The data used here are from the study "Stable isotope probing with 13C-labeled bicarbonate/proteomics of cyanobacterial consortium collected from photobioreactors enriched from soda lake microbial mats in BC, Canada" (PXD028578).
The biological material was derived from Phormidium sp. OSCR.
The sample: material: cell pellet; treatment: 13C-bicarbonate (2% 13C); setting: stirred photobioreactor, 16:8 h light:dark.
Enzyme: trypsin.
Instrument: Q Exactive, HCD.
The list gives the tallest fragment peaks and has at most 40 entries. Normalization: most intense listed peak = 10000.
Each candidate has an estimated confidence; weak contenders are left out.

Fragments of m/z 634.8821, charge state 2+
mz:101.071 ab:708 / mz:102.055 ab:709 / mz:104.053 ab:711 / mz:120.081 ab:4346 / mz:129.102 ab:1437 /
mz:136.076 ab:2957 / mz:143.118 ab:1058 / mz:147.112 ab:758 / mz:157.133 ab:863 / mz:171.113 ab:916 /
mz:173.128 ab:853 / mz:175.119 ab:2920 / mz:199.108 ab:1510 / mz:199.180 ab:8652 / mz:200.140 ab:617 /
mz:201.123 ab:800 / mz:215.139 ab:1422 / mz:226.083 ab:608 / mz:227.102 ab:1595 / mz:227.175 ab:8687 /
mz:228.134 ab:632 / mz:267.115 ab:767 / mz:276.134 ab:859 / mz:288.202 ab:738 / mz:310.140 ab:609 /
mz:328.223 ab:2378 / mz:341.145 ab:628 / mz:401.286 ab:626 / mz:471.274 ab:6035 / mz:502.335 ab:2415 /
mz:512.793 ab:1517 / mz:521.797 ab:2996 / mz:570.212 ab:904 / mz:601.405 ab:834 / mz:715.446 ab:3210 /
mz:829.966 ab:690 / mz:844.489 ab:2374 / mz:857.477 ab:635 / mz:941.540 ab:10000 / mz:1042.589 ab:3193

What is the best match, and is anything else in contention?
LLTPENVTLLR (near certain, 99%)

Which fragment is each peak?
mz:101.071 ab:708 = n/a / mz:102.055 ab:709 = Imm-E / mz:104.053 ab:711 = n/a / mz:120.081 ab:4346 = n/a / mz:129.102 ab:1437 = n/a /
mz:136.076 ab:2957 = n/a / mz:143.118 ab:1058 = n/a / mz:147.112 ab:758 = n/a / mz:157.133 ab:863 = n/a / mz:171.113 ab:916 = TP-CO internal /
mz:173.128 ab:853 = VT-CO internal / mz:175.119 ab:2920 = y1 / mz:199.108 ab:1510 = TP internal / mz:199.180 ab:8652 = a2 / mz:200.140 ab:617 = n/a /
mz:201.123 ab:800 = VT internal / mz:215.139 ab:1422 = LT internal / mz:226.083 ab:608 = n/a / mz:227.102 ab:1595 = PE internal / mz:227.175 ab:8687 = b2 /
mz:228.134 ab:632 = n/a / mz:267.115 ab:767 = n/a / mz:276.134 ab:859 = n/a / mz:288.202 ab:738 = y2 / mz:310.140 ab:609 = n/a /
mz:328.223 ab:2378 = b3 / mz:341.145 ab:628 = PEN internal / mz:401.286 ab:626 = y3 / mz:471.274 ab:6035 = y8(2+) / mz:502.335 ab:2415 = y4 /
mz:512.793 ab:1517 = y9-H2O(2+) / mz:521.797 ab:2996 = y9(2+) / mz:570.212 ab:904 = n/a / mz:601.405 ab:834 = y5 / mz:715.446 ab:3210 = y6 /
mz:829.966 ab:690 = n/a / mz:844.489 ab:2374 = y7 / mz:857.477 ab:635 = n/a / mz:941.540 ab:10000 = y8 / mz:1042.589 ab:3193 = y9

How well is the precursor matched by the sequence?
Since the calculated m/z is 634.8823, the error works out to -0.3 ppm.

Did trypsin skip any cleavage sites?
No site was missed.

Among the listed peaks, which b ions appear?
b2 and b3.

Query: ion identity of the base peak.
At m/z 941.540: y8, corresponding to the last 8 residues (PENVTLLR), charge 1+.